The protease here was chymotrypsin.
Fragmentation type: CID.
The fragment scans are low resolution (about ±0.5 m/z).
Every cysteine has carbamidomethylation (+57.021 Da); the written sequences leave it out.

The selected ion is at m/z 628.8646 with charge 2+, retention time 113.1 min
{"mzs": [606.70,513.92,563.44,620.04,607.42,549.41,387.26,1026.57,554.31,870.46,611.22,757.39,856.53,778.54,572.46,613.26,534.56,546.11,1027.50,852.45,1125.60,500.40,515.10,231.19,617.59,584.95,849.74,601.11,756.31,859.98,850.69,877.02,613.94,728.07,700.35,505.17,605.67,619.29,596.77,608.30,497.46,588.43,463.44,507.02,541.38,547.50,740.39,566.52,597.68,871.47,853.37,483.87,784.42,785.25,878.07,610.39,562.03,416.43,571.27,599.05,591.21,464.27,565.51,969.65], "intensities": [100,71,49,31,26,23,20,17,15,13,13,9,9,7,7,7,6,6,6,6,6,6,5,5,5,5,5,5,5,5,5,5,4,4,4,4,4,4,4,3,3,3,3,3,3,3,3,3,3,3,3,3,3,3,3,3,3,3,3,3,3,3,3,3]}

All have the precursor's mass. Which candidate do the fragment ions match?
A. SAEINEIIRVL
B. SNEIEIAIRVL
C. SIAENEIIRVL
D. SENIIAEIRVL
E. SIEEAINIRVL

A, which is SAEINEIIRVL.

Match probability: 99%
Annotation: 513.92 -> b9++, 563.44 -> b10++, 620.04 -> precursor-H2O++, 387.26 -> y3, 1026.57 -> b9, 554.31 -> b10-H2O++, 870.46 -> b8, 757.39 -> b7, 856.53 -> y7, 1027.50 -> b9 M+1, 852.45 -> b8-H2O, 1125.60 -> b10, 500.40 -> y4, 231.19 -> y2, 740.39 -> b7-NH3, 871.47 -> b8 M+1, 969.65 -> y8